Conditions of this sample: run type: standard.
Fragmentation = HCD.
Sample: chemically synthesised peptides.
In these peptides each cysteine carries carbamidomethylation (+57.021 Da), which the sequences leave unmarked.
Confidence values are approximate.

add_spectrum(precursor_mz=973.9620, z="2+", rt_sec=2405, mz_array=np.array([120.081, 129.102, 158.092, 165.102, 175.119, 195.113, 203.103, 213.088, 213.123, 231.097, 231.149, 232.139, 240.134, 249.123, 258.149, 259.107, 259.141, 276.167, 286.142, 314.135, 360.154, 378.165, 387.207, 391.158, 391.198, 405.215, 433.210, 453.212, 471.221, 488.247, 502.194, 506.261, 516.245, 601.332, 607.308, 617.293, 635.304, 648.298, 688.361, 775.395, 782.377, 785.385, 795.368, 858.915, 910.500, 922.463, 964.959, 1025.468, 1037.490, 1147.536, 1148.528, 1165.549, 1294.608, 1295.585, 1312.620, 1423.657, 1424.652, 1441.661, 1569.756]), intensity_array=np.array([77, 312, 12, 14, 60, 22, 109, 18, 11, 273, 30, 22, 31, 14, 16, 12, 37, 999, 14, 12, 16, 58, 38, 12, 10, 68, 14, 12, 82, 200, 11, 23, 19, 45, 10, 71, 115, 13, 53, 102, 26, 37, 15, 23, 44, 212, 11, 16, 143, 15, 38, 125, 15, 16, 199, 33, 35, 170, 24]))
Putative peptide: TEFKEFQDFSSLPDTR (firm, 99%)
Calculated mass: 1945.9058 Da; Matched intensity: 85%; Bonds covered: 14 of 15; Neutral mass: 1945.909 Da
Interpreted peaks: 175.119 [y1]; 276.167 [y2]; 391.198 [y3]; 488.247 [y4]; 601.332 [y5]; 688.361 [y6]; 775.395 [y7]; 922.463 [y8]; 1037.490 [y9]; 1165.549 [y10]; 1312.620 [y11]; 1441.661 [y12]; 1569.756 [y13]; 785.385 [y13++]; 858.915 [y14++]; 231.097 [b2]; 378.165 [b3]; 506.261 [b4]; 635.304 [b5]; 782.377 [b6]; 1025.468 [b8]; 158.092 [y1-NH3]; 259.141 [y2-NH3]; 471.221 [y4-NH3]; 1147.536 [y10-H2O]; 1148.528 [y10-NH3]; 1294.608 [y11-H2O]; 1295.585 [y11-NH3]; 648.298 [y11-NH3++]; 1423.657 [y12-H2O]; 213.088 [b2-H2O]; 360.154 [b3-H2O]; 617.293 [b5-H2O]; 203.103 [a2]; 607.308 [a5]; 964.959 [precursor-H2O++]; 314.135 [PDT internal]; 391.158 [FQD internal]; 405.215 [EFK internal]; 120.081 [immonium F]; 1424.652 [y12-H2O M+1]